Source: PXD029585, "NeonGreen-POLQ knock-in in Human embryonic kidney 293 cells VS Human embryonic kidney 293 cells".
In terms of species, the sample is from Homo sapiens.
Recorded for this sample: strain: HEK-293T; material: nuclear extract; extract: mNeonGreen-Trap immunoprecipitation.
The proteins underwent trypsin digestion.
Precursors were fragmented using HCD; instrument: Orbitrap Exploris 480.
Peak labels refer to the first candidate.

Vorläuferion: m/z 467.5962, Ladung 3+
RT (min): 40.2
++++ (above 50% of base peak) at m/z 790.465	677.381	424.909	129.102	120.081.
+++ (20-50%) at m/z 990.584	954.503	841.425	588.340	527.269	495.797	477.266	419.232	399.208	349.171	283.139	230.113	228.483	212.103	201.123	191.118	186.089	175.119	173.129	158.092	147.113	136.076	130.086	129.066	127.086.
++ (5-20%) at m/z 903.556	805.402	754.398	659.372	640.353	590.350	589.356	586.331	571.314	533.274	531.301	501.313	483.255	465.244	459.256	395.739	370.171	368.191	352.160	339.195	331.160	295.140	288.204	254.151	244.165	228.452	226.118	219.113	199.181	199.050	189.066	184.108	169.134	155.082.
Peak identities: 129.07 is b2 | 129.10 is y1-H2O | 130.09 is y1-NH3 | 147.11 is y1 | 226.12 is b3 | 283.14 is int PNA | 331.16 is y3-H2O | 339.20 is y6^2+ | 349.17 is y3 | 370.17 is int PNAS | 395.74 is y7^2+ | 424.91 is y12^3+ | 459.26 is y4-H2O | 477.27 is y4 | 483.26 is int PNASI | 495.80 is y9^2+ | 588.34 is y11^2+ | 590.35 is y5 | 659.37 is y6-H2O | 677.38 is y6 | 790.47 is y7 | 903.56 is y8 | 990.58 is y9
Best candidate: AGPNASIISLKSDK
Est. probability: 0.99
Lower-ranked matches: n/a
Mods: none; Theoretical neutral mass: 1399.7671 Da; Precursor mass error: -0.2 ppm; Share of listed intensity explained: 45%; Bonds covered: 10 of 13; From protein: RNA cytidine acetyltransferase (NAT10, Q9H0A0); Taxon: Homo sapiens; Residues the ladder does not order: A1-G2, N4-A5, S12-D13
Looks chimeric with: AFTQLSNLQSHR, charge 3, m/z 467.91; its peaks: 175.12 is y1 | 219.11 is b2 | 399.21 is y3 | 527.27 is y4 | 640.35 is y5 | 754.40 is y6 | 841.43 is y7